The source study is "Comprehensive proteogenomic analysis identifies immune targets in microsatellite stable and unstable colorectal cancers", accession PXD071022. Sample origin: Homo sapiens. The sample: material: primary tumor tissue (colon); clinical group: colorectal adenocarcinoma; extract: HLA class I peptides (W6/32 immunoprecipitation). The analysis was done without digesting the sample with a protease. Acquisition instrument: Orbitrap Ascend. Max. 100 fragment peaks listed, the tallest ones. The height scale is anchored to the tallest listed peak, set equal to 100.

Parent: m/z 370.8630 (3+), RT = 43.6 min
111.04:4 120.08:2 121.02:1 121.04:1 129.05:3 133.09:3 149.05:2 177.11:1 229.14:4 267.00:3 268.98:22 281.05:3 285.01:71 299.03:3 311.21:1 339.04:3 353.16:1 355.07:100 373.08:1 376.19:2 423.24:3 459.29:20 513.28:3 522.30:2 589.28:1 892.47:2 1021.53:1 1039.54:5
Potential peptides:
  ATREMVTRF (prob. 0.90)
Mods: none
Monoisotopic mass: 1109.5652 Da
Bonds covered: 3 of 8
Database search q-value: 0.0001
Measured neutral mass: 1109.567 Da
Matched peaks: 120.08 = Imm-F | 423.24 = y3 | 522.30 = y4 | 589.28 = b5 | 1021.53 = y8-H2O | 1039.54 = y8